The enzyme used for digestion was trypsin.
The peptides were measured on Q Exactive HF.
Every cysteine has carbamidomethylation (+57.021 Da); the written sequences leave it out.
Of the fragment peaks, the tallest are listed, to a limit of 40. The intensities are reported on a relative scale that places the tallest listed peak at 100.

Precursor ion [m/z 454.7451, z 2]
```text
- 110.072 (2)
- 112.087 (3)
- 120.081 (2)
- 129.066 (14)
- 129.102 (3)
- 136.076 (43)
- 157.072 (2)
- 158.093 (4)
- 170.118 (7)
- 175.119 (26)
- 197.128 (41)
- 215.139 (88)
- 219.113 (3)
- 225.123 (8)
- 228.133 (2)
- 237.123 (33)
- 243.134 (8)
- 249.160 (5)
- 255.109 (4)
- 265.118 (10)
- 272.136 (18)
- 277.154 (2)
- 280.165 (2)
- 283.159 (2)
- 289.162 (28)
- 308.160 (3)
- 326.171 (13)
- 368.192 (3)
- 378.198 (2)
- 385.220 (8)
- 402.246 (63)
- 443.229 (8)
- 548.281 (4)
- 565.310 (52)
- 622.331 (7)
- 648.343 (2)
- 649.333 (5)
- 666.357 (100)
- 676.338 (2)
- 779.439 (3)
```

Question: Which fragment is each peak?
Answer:
* 175.119 = y1
* 289.162 = y2
* 402.246 = y3
* 565.310 = y4
* 283.159 = y4++
* 666.357 = y5
* 779.439 = y6
* 243.134 = b2
* 158.093 = y1-NH3
* 272.136 = y2-NH3
* 385.220 = y3-NH3
* 548.281 = y4-NH3
* 648.343 = y5-H2O
* 649.333 = y5-NH3
* 225.123 = b2-H2O
* 326.171 = b3-H2O
* 215.139 = a2
* 228.133 = internal IN
* 237.123 = internal TY-CO
* 249.160 = internal YI-CO
* 265.118 = internal TY
* 277.154 = internal YI
* 112.087 = imm(R-NH3)
* 136.076 = imm(Y)

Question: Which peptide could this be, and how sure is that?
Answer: EITYINR
Match confidence: firm, 99%
Other contenders: nothing close

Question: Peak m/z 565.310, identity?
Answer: m/z 565.310 is due to y4, that is, the last 4 residues (YINR), charge 1+.

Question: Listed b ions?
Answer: b2.

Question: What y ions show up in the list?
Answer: y1, y2, y3, y4, y5 and y6.